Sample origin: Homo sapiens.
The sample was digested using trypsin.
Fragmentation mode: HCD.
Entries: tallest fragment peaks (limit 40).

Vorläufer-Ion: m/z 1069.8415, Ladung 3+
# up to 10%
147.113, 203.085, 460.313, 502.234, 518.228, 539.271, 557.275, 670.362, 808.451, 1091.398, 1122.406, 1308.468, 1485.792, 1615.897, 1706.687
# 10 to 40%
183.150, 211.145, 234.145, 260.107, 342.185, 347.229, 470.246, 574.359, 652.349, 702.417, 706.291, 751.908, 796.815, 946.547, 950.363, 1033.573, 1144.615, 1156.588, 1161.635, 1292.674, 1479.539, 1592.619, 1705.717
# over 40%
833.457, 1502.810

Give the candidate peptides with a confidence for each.
AMEGLGM(ox)DEGDGEGNILPIMQSIMQNLLSK (strong) or AM(ox)EGLGMDEGDGEGNILPIMQSIMQNLLSK (very weak)

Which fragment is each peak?
y1	147.113
y2	234.145
y3	347.229
y4	460.313
y5	574.359
y6	702.417
y7	833.457
y8	946.547
y9	1033.573
y10	1161.635
y11	1292.674
y13	1502.810
y13^2	751.908
y14	1615.897
y14^2	808.451
b2	203.085
b5	502.234
b7	706.291
b9	950.363
b11	1122.406
b13	1308.468
b15	1479.539
b16	1592.619
b17	1705.717
y10-NH3	1144.615
y13-NH3	1485.792
internal-LP-CO	183.150
internal-LP	211.145
internal-MQ	260.107
internal-PIM	342.185
internal-PIMQ	470.246
internal-PIMQS	557.275
internal-PIMQSI	670.362

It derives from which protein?
Peroxisomal biogenesis factor 19 (PEX19, P40855), residues 156 to 185.